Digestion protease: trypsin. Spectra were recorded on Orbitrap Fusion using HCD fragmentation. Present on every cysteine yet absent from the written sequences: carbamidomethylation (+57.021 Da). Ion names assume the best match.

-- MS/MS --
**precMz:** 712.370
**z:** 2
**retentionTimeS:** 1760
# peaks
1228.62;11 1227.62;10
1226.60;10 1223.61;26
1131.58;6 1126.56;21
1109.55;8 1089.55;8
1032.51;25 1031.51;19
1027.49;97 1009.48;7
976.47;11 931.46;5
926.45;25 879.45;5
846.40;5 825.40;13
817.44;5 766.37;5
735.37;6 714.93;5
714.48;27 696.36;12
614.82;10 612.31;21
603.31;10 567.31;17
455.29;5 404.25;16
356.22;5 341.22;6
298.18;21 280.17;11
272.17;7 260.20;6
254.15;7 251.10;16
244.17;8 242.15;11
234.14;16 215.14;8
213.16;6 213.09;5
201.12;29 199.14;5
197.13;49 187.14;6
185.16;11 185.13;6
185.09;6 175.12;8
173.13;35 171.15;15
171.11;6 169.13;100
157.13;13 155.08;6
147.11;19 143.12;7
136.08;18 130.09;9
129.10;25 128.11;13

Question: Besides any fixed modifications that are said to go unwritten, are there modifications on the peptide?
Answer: No modification to report.

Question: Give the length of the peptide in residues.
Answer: A total of 13 residues.

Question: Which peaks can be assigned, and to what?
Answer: {"129.10": "y1-H2O+", "130.09": "y1-NH3+", "136.08": "Imm-Y", "143.12": "int GL-CO", "147.11": "y1+", "169.13": "int PV-CO", "171.11": "int GL", "173.13": "a2+", "197.13": "int PV", "201.12": "b2+", "234.14": "y2+", "280.17": "b3-H2O+", "298.18": "b3+", "404.25": "y4+", "567.31": "y5+", "603.31": "y11-H2O++", "612.31": "y11++", "696.36": "y6+", "825.40": "y7+", "926.45": "y8+", "1009.48": "y9-H2O+", "1027.49": "y9+", "1126.56": "y10+", "1223.61": "y11+"}

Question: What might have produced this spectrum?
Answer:
1. VTPVTTEEYGLSK: 99%

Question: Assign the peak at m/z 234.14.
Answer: The peak at m/z 234.14 comes from y2+, that is, the last 2 residues (SK), charge 1+.

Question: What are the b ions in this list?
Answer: b2 and b3.